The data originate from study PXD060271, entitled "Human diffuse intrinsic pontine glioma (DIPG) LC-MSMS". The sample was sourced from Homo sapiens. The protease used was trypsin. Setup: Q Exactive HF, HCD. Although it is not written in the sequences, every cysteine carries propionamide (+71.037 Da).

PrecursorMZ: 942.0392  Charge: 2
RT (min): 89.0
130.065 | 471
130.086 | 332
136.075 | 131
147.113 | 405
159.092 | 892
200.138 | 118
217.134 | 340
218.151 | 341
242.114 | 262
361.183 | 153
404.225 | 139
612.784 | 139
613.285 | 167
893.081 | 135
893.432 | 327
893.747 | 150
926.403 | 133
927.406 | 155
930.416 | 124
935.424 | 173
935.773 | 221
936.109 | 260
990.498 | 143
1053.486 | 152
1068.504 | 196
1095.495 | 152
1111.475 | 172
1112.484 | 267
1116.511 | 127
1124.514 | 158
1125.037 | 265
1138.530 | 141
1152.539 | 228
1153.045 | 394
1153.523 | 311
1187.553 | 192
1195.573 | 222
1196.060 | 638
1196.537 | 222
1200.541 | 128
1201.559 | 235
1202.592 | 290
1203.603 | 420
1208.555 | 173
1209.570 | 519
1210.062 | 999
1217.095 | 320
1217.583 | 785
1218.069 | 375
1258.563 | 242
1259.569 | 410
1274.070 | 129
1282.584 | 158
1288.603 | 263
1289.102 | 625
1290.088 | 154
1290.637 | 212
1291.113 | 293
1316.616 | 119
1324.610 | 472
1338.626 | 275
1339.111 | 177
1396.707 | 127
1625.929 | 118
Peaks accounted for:
147.11 → y1 +K
1625.93 → y14
1396.71 → b12
130.09 → y1-NH3
Interpretation: KESPELLELIEDLKVK
Probability: 60%
Competing matches: something else (prob. 40%)